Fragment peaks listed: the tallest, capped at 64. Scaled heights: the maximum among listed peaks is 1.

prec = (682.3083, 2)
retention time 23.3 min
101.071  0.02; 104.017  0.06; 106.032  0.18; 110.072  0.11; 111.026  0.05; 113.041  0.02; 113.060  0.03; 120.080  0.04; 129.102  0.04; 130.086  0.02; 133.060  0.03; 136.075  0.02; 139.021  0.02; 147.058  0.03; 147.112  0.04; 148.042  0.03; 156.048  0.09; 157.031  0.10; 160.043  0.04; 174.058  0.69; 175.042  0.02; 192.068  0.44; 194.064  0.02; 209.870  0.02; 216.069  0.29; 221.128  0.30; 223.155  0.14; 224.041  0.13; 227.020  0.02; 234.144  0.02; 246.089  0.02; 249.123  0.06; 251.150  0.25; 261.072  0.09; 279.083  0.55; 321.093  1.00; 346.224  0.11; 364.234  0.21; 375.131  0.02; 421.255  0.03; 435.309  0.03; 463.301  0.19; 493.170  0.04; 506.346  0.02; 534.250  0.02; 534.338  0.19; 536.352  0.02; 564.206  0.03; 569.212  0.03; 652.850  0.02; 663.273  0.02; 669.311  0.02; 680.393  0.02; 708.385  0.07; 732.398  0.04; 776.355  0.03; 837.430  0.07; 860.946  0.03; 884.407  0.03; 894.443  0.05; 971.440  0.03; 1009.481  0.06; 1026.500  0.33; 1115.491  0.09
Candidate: TFGSSSQSSNFSK, probability 90%
Modifications: none | Elemental formula: C57H86N16O23 | Calculated mass: 1362.6052 Da | Precursor mass error: -2.3 ppm | Intensity explained: 10% | Bonds covered: 5 of 12 | Protein's organism: Mus musculus | Neutral mass: 1362.602 Da | Order taken from the database: T1-F2, G3-S4, S6-F11
Ions assigned:
| m/z | ion |
|---|---|
| 221.128 | a2+ |
| 1115.491 | y11+ |
| 249.123 | b2+ |
| 120.080 | immonium F |
| 129.102 | y1-H2O+ |
| 147.112 | y1+ |
| 884.407 | y8+ |
| 971.440 | y9+ |
| 234.144 | y2+ |
| 130.086 | y1-NH3+ |
| 101.071 | immonium Q |

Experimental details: Species of origin: Mus musculus. Sample details: strain: NIH-3T3; material: fibroblast cells; treatment: retroviral transduction of ARHGAP36-LAP; time: 24 hours after transduction; medium: DMEM with 10% calf serum; extract: LAP tandem affinity purification (anti-GFP and S-protein beads), on-bead digest. Proteolysis was carried out with trypsin.